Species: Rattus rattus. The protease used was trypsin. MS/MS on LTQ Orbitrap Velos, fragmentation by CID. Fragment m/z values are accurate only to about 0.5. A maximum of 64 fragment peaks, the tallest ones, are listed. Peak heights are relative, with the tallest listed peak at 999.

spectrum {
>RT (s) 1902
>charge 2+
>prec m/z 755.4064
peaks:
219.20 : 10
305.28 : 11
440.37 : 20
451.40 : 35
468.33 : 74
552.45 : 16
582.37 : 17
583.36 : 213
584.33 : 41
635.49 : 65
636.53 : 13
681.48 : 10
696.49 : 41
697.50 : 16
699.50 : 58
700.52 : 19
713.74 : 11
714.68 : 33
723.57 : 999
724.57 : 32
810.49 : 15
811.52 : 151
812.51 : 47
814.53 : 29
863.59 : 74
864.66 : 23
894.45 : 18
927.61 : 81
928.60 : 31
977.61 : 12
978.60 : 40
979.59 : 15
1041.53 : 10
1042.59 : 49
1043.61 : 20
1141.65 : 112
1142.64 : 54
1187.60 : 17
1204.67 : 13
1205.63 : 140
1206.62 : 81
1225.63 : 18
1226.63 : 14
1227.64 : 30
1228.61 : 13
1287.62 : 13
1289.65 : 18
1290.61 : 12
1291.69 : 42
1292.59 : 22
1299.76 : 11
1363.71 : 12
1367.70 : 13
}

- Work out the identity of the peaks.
  451.40 -> y1, 552.45 -> y2, 699.50 -> y3, 814.53 -> y4, 927.61 -> y5, 1042.59 -> y6, 468.33 -> b1, 583.36 -> b2, 696.49 -> b3, 811.52 -> b4, 1041.53 -> b6-H2O, 440.37 -> a1, 584.33 -> b2 M+1, 697.50 -> b3 M+1, 700.52 -> y3 M+1, 812.51 -> b4 M+1, 928.60 -> y5 M+1, 1043.61 -> y6 M+1

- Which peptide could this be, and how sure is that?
  - [+304.2054]-YDIDM[+15.9949]TK[+304.2054] | very high, 99%